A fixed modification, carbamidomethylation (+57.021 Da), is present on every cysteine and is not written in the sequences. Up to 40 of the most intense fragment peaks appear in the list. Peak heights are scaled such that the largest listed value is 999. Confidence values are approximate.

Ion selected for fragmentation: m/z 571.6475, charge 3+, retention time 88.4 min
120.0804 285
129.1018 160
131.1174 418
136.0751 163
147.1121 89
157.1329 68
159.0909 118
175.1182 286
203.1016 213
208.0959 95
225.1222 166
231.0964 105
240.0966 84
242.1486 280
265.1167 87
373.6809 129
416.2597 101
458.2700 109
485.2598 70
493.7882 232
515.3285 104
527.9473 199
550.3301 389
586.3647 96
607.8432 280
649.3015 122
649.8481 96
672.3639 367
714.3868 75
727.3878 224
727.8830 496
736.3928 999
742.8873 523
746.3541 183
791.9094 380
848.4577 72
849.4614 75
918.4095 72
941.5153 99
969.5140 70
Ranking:
* LQQEDLAAIEAVTRR: confident, 99%
Modifications: none
Calculated mass: 1711.9217 Da
Precursor mass error: -0.6 ppm
Intensity explained: 52%
Bonds covered: 7 of 14
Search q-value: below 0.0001
Protein: Aldo-keto reductase family 1 member B7-like (LOC115585596, A0A671VUF3)
Position in protein: 312-326
Organism: Sparus aurata
Neutral mass: 1711.921 Da
Labelled peaks:
175.12 y1
225.12 b2-17
242.15 b2
458.27 y8^2
493.79 y9^2
550.33 y10^2
607.84 y11^2
672.36 y12^2
714.39 y6-17
727.39 y13-18^2
727.88 y13-17^2
736.39 y13^2
791.91 y14-17^2

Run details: Taxonomy: Sparus aurata. For digestion, trypsin was used. MS/MS acquired on Q Exactive.